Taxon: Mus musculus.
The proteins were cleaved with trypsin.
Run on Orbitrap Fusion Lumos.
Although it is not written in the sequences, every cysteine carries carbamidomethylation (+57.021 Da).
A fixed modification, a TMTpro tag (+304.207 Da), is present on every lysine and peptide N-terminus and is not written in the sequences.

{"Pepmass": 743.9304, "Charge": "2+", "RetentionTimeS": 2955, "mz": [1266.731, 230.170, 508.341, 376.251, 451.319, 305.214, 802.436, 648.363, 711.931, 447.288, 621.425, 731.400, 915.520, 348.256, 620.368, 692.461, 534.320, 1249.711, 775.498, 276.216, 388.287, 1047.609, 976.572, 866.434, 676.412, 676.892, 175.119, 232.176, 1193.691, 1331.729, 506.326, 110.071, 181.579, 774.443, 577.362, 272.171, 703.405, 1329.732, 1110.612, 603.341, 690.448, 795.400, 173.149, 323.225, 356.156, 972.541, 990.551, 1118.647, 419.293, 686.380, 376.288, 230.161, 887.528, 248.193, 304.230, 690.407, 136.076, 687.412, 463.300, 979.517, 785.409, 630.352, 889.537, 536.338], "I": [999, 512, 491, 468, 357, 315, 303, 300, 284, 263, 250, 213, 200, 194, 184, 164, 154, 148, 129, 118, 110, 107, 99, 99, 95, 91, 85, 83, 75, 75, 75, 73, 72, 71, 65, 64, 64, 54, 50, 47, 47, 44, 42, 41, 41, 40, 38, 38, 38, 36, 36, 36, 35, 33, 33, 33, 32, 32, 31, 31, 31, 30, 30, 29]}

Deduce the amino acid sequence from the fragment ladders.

The precursor m/z of 743.9304 at charge 2+ translates to a neutral mass of 1485.846 Da.

Start at 19.018 (water plus a proton) and follow the y series from the C-terminus:
y1 451.319: +432.301 = K(+304.21)
y2 508.341: +57.022 = G
y3 621.425: +113.084 = L/I
y4 692.461: +71.036 = A
Mass difference, last y ion to MH+: 794.39 = residues left unassigned

With a proton (1.007) as the starting point, the b ladder from the N-terminus reads:
b1 376.251: +375.244 = A with the terminal +304.21
b2 447.288: +71.037 = A
b3 534.320: +87.032 = S
b4 648.363: +114.043 = N
b5 795.400: +147.037 = M(+15.99)
b6 866.434: +71.034 = A
b7 979.517: +113.083 = L/I
(MH+ - H2O) less the final b ion: 489.33 = a mass that would fit G + K(+304.21)

The match is the peptide AASNM(+15.99)ALGK. Its calculated mass is 1485.847 Da. The mass differences alone cannot distinguish L from I.

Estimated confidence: very high
Fragment ions: 305.214 = whole tag, 348.256 = a1, 376.251 = b1, 419.293 = a2, 447.288 = b2, 451.319 = y1, 506.326 = a3, 508.341 = y2, 534.320 = b3, 620.368 = a4, 621.425 = y3, 630.352 = b4-H2O, 648.363 = b4, 692.461 = y4, 711.931 = precursor-CH4SO(2+), 731.400 = b5-CH4SO, 775.498 = y5-CH4SO, 795.400 = b5, 802.436 = b6-CH4SO, 866.434 = b6, 889.537 = y6-CH4SO, 915.520 = b7-CH4SO, 972.541 = b8-CH4SO, 976.572 = y7-CH4SO, 979.517 = b7, 1047.609 = y8-CH4SO